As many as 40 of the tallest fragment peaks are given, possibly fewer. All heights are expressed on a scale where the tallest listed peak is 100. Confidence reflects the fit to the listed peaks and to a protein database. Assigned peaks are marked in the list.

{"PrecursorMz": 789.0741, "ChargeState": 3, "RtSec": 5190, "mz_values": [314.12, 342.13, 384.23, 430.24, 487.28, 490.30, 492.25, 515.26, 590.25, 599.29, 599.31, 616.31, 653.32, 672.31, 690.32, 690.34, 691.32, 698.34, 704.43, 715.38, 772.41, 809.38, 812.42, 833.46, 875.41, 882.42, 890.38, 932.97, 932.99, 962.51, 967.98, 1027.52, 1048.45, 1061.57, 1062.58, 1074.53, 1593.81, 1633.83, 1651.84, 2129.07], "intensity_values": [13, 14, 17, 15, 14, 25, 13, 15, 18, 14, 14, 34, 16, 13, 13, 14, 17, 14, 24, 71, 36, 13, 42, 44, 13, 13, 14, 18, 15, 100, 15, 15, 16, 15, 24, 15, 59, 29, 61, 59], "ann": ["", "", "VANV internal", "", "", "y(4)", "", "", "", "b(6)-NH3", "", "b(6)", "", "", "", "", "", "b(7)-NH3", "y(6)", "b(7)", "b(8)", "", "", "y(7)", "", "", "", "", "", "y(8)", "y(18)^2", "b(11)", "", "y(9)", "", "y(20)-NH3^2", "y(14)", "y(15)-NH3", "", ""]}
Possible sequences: {"TVMVANVGPASYNVEETLTTLR": 0.90}
Chemical formula: C102H169N27O35S; Calculated mass: 2364.1995 Da; Matched intensity: 53%; Bonds covered: 10 of 21; Protein: Kinesin-like protein KIF3B (KIF3B, O15066); Residues: 311-332; Protein's organism: Homo sapiens; Residues the ladder does not order: T1-V4, A5-N6, P9-S11, Y12-N13, T17-L18, T19-R22

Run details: Derived from Homo sapiens. The sample: material: cerebral cortex; clinical group: chronic traumatic encephalopathy; extract: sarkosyl-insoluble fraction. Protease used: trypsin. Spectra from timsTOF Pro.